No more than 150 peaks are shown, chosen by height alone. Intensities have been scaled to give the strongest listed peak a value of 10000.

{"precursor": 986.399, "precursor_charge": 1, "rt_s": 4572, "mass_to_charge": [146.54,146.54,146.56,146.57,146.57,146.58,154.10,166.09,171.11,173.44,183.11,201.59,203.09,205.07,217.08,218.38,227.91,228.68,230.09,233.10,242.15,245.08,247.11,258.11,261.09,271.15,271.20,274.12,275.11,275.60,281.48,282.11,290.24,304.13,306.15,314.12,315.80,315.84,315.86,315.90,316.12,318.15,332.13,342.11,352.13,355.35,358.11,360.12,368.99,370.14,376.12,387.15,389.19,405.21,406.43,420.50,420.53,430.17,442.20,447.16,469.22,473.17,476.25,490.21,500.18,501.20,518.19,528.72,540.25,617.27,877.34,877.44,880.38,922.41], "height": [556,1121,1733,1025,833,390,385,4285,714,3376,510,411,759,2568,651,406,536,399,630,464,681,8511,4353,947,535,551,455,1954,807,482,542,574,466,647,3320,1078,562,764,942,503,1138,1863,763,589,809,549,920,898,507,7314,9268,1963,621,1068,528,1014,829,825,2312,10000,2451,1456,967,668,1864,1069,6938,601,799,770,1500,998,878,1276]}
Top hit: DEMAAVM(ox)GF
Estimated confidence: 0.99
Matched intensity: 66% | Bond coverage: 6 of 8 | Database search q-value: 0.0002 | Protein match: Zinc finger matrin-type protein 2 (ZMAT2, Q96NC0) | Order not fixed by the main ion series: D1-E2, M7-G8
What each peak is:
* 166.09 = y1
* 171.11 = internal-AV
* 203.09 = internal-MA
* 205.07 = internal-M(ox)G
* 217.08 = a2
* 233.10 = internal-EM-CO
* 242.15 = internal-AAV
* 245.08 = b2
* 247.11 = internal-VM(ox)
* 261.09 = internal-EM
* 274.12 = internal-MAA
* 304.13 = internal-VM(ox)G
* 306.15 = y3-CH4SO
* 314.12 = internal-EMA-H2O
* 318.15 = internal-AVM(ox)
* 332.13 = internal-EMA
* 352.13 = y3-H2O
* 370.14 = y3
* 376.12 = b3
* 389.19 = internal-AAVM(ox)
* 405.21 = y4-CH4SO
* 447.16 = b4
* 469.22 = y4
* 476.25 = y5-CH4SO
* 500.18 = b5-H2O
* 518.19 = b5
* 540.25 = y5
* 617.27 = b6
* 922.41 = prec-CH4SO

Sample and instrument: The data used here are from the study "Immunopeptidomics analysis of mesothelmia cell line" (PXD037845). This one is from Homo sapiens. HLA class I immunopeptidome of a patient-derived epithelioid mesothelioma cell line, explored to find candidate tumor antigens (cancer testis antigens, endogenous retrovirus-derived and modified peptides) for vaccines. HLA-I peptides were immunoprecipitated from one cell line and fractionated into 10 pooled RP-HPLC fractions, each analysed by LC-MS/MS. The spectra come from peptides that were not subjected to protease digestion. Acquired on Orbitrap Fusion.